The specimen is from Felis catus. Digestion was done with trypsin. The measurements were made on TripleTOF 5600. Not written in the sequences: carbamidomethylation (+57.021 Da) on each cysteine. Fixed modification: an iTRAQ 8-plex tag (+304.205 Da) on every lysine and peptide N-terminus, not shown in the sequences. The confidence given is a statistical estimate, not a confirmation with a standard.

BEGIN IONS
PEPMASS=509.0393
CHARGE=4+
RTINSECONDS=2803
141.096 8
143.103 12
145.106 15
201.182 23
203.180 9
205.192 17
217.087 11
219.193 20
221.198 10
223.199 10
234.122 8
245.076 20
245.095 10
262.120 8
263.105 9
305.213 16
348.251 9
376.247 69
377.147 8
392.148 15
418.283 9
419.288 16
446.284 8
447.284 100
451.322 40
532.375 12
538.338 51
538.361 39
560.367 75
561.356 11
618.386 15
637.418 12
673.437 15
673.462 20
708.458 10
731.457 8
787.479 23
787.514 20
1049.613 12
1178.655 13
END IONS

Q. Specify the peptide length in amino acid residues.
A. Length: 13 residues.

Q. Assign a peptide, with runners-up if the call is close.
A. AALLNFDEFAVSK (0.99)

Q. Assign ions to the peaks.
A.
245.076 → DE internal
262.120 → NF internal
263.105 → FD internal
305.213 → cleaved tag
348.251 → a1
376.247 → b1
377.147 → NFD internal
392.148 → FDE internal
419.288 → a2
447.284 → b2
451.322 → y1
532.375 → a3
538.361 → y2
560.367 → b3
637.418 → y3
673.462 → b4
708.458 → y4
787.514 → b5
1049.613 → b7
1178.655 → b8

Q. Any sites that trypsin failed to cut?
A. No missed sites.

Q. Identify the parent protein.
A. Formin homology 2 domain containing 1 (FHOD1, A0ABI7W7X1), residues 761 to 773.

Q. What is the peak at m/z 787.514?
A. m/z 787.514 is identified as b5, representing the first 5 residues (AALLN), charge 1+.

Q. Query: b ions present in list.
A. b1, b2, b3, b4, b5, b7 and b8.